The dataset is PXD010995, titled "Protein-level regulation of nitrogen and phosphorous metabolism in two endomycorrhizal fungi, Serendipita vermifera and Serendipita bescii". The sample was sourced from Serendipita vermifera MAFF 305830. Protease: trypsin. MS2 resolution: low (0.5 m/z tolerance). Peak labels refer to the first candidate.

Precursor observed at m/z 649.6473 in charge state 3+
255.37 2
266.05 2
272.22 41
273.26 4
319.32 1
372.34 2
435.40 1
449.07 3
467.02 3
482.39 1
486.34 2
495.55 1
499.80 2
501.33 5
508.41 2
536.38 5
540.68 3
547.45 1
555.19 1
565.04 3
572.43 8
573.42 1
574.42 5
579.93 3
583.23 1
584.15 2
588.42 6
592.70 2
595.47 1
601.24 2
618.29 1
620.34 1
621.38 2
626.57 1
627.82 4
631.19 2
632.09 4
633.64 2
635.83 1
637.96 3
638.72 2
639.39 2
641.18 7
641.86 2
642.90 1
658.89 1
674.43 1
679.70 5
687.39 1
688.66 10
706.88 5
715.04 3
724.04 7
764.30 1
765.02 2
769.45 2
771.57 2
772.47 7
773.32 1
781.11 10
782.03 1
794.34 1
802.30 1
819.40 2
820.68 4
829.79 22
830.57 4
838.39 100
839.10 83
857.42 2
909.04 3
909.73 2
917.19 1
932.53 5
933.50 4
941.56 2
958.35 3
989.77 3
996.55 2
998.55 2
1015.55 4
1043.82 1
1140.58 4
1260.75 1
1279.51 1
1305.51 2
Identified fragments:
272.22 y2+ +PR
501.33 y4+ +ND
572.43 y5+ +A
772.47 y7+ +EA
1015.55 y9+ +GW
565.04 y10++ +I
536.38 b4+
932.53 b8+
467.02 b8++
588.42 b10++ +GW
688.66 b12++ +EA
724.04 b13++ +A
781.11 b14++ +N
838.39 b15++ +D
829.79 b15-H2O++ or b15-NH3++
573.42 y5+ isotope
773.32 y7+ isotope
933.50 b8+ isotope
Suggested sequence: YKDEPSVIGWEAANDPR
Conf.: confident, 99%
Mods: none | Molecular formula: C86H127N23O29 | Calculated mass: 1945.9170 Da | Precursor error: +1.6 ppm | Intensity explained: 51% | From protein: mannan endo-1,4-beta-mannosidase (M408DRAFT_325950, A0A0C3B8J9) | Organism: Serendipita vermifera | Order not shown by the fragments: Y1-E4, P5-V7, G9-W10, E11-A12, P16-R17